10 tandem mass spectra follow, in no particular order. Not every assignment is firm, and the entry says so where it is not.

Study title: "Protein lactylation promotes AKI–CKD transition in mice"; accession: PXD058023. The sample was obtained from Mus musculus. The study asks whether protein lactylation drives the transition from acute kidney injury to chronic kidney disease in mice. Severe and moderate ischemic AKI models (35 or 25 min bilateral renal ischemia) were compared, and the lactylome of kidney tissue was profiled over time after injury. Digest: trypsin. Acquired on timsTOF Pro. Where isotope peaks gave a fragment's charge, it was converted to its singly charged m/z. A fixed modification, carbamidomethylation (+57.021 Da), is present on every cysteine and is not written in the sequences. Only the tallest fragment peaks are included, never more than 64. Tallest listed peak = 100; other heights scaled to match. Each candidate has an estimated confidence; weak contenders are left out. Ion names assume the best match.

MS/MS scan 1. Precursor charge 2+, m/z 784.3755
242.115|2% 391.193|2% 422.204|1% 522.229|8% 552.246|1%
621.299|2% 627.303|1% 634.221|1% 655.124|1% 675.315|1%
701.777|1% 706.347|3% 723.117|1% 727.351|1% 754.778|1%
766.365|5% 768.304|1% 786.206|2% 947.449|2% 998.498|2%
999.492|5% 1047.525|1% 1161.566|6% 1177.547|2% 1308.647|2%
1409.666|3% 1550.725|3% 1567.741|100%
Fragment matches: 391.19 is y3, 522.23 is y4, 621.30 is y5, 998.50 is y7, 1161.57 is y8, 1308.65 is y9, 1409.67 is y10, 947.45 is b7, 1177.55 is b9, 242.12 is b3-H2O, 552.25 is b5-H2O, 766.37 is b6-H2O, 1567.74 is parent
Rank 1: GTTFYK(+86.04)YVMESR
Conf.: 0.85
Close rivals: none of these (0.15)
Modified residues: hydroxyisobutyrylation on K6; Residues the ladder does not order: G1-T2, K6-Y7, E10-R12

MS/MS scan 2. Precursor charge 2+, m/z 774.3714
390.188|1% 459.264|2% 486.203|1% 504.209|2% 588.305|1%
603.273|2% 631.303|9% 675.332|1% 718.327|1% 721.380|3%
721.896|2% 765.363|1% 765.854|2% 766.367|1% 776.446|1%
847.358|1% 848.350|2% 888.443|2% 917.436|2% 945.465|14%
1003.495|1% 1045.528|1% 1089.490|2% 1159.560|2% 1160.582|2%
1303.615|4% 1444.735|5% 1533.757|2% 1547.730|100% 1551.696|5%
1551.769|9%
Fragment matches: 631.30 is y5, 888.44 is y7, 945.47 is y8, 1159.56 is y10, 504.21 is b5, 603.27 is b6, 917.44 is b9, 486.20 is b5-H2O, 765.36 is parent-H2O²⁺, 765.85 is parent-NH3²⁺, 1547.73 is parent
Rank 1: ASMVDVGGK(+72.02)PETER
Conf.: 0.40
Close rivals: none of these (0.60)

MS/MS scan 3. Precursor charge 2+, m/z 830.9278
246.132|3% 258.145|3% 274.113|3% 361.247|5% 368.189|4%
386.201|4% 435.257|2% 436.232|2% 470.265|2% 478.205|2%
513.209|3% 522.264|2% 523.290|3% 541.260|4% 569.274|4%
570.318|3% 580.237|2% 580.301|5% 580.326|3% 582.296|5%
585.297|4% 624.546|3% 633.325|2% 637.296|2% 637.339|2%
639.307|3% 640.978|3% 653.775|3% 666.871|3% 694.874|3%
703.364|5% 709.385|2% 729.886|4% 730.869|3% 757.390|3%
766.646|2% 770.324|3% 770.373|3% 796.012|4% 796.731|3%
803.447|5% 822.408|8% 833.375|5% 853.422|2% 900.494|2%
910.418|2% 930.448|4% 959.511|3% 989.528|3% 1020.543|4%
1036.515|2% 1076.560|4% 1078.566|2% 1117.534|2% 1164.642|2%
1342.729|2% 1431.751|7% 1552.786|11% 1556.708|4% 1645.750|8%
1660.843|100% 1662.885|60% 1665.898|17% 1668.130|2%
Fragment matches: 361.25 is y2, 803.45 is y6, 989.53 is y7, 1076.56 is y8, 1431.75 is y11, 585.30 is b5, 822.41 is parent-NH3²⁺, 1660.84 is parent
Rank 1: TQQNLSWEEIAKK(+86.04)
Conf.: 0.35
Close rivals: none of these (0.65)

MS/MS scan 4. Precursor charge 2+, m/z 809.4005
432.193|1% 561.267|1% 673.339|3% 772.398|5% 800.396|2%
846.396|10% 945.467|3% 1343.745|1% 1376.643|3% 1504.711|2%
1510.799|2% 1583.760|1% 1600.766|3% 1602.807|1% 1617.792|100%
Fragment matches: 561.27 is y4, 846.40 is y7, 945.47 is y8, 1376.64 is y11, 1504.71 is y12, 673.34 is b5, 772.40 is b6, 800.40 is parent-H2O²⁺, 1617.79 is parent, 432.19 is int GCK(+86.04)
Rank 1: LQGCK(+86.04)VGDLQEER
Conf.: 0.40
Close rivals: none of these (0.60)

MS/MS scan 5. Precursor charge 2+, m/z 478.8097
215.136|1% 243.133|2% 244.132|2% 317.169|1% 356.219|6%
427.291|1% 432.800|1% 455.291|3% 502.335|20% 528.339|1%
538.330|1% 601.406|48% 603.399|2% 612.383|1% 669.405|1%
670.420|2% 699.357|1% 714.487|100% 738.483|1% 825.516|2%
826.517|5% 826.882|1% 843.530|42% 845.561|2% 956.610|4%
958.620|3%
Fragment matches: 502.34 is y3, 601.41 is y4, 714.49 is y5, 843.53 is y6, 243.13 is b2, 356.22 is b3, 455.29 is b4, 825.52 is y6-H2O, 215.14 is a2, 427.29 is a4, 956.61 is parent
Rank 1: LEIVK(+86.04)IR
Conf.: 0.75
Close rivals: IEIVK(+86.04)LR (0.15)

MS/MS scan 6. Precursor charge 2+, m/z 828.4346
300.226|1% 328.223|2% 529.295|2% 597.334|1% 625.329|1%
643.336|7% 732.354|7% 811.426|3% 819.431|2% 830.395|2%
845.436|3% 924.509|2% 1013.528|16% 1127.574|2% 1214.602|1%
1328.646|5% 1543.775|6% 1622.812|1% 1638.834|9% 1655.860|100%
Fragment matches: 732.35 is y6, 845.44 is y7, 1013.53 is y9, 1127.57 is y10, 1214.60 is y11, 1328.65 is y12, 328.22 is b2, 529.30 is b4, 643.34 is b5, 811.43 is b7, 924.51 is b8, 625.33 is b5-H2O, 300.23 is a2, 819.43 is parent-H2O²⁺, 1655.86 is parent
Rank 1: IK(+86.04)NSNPALNDNLEK
Conf.: 0.40
Close rivals: none of these (0.60)

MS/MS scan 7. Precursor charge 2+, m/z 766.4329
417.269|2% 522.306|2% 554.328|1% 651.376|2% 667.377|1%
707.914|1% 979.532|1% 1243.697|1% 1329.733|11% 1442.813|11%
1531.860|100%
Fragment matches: 417.27 is y3, 554.33 is y4, 522.31 is b5, 1329.73 is b11, 1442.81 is b12, 1243.70 is y10-NH3, 1531.86 is parent
Rank 1: TVAHIQTVQHK(+86.04)LA
Conf.: 0.40
Close rivals: none of these (0.60)

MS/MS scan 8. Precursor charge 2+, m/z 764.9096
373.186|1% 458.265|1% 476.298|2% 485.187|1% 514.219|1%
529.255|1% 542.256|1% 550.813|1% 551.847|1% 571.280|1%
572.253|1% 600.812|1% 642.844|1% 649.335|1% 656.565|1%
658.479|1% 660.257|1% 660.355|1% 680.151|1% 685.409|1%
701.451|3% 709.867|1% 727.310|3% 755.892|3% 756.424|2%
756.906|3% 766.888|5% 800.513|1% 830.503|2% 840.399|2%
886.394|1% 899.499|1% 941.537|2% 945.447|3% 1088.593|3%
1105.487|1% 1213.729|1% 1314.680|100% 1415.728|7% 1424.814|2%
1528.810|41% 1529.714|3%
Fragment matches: 701.45 is y5, 830.50 is y6, 1088.59 is y8, 1314.68 is y10, 1415.73 is y11, 458.27 is y3-NH3, 941.54 is y7-H2O, 600.81 is y9-NH3²⁺, 649.34 is y10-NH3²⁺, 755.89 is parent-H2O²⁺, 1528.81 is parent, 485.19 is int PEEE
Rank 1: LTPEEEEILNKK(+86.04)
Conf.: 0.20
Close rivals: LTPEEEEILNK(+86.04)K (0.20); none of these (0.60)

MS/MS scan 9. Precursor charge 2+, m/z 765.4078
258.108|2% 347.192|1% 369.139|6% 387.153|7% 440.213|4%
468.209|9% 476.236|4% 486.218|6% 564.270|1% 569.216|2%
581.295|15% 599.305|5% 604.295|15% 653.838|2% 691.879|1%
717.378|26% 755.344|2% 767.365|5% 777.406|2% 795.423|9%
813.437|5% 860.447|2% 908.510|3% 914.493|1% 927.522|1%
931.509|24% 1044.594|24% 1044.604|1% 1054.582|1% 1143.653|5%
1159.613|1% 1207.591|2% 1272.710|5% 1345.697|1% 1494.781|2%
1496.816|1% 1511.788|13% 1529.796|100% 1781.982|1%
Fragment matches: 347.19 is y3, 476.24 is y4, 604.30 is y5, 717.38 is y6, 931.51 is y7, 1044.59 is y8, 1143.65 is y9, 1272.71 is y10, 258.11 is b2, 387.15 is b3, 486.22 is b4, 599.31 is b5, 813.44 is b6, 1054.58 is b8, 914.49 is y7-NH3, 691.88 is y11-H2O²⁺, 369.14 is b3-H2O, 468.21 is b4-H2O, 581.30 is b5-H2O, 795.42 is b6-H2O, 908.51 is b7-H2O
Rank 1: EQEVLK(+86.04)LQEEAK
Conf.: 0.90
Modified residues: hydroxyisobutyrylation on K6; Residues the ladder does not order: E1-Q2, E10-K12

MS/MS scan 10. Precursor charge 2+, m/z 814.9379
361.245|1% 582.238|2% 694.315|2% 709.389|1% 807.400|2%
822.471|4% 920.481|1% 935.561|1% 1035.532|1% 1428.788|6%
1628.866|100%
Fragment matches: 361.25 is y2, 709.39 is y5, 822.47 is y6, 935.56 is y7, 1428.79 is y11, 694.32 is b6, 807.40 is b7, 920.48 is b8, 1628.87 is parent
Rank 1: AEHDQLLLNYAK(+86.04)K
Conf.: 0.40
Close rivals: none of these (0.60)